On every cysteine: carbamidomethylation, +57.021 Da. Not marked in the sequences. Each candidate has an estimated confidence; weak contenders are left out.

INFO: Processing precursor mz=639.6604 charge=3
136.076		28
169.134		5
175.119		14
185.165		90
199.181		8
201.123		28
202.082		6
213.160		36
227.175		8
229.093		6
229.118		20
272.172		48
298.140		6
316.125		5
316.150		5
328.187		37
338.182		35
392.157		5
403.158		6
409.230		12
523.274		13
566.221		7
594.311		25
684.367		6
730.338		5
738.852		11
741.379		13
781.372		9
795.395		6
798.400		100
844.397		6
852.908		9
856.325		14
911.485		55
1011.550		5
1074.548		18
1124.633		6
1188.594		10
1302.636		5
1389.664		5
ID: VLN[Deamidated]LSSNNYLGFANHPR
Confidence: tentative
Other contenders: VIN[Deamidated]LSSNNYLGFANHPR (tentative)
Observed mass: 1915.959 Da
Peaks accounted for under the best match: 175.119 = y1 | 272.172 = y2 | 409.230 = y3 | 523.274 = y4 | 594.311 = y5 | 741.379 = y6 | 798.400 = y7 | 911.485 = y8 | 1074.548 = y9 | 1188.594 = y10 | 1302.636 = y11 | 1389.664 = y12 | 738.852 = y13(2+) | 795.395 = y14(2+) | 852.908 = y15(2+) | 213.160 = b2 | 328.187 = b3 | 781.372 = y7-17 | 730.338 = y13-17(2+) | 844.397 = y15-17(2+) | 185.165 = a2 | 201.123 = internal-LS | 202.082 = internal-SN | 229.093 = internal-NN | 229.118 = internal-LN[Deamidated] | 298.140 = internal-N[Deamidated]LS-18 | 316.125 = internal-SNN | 316.150 = internal-N[Deamidated]LS | 392.157 = internal-NNY | 403.158 = internal-SSNN | 136.076 = imm(Y)

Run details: Sample conditions: organism: SEM1b microbial consortium (Ruminiclostridium thermocellum, Coprothermobacter proteolyticus, Methanothermobacter thermautotrophicus and others); material: cells from culture; medium: spruce cellulose medium; time: 23 h. The protease here was trypsin. Acquisition: HCD on Q Exactive.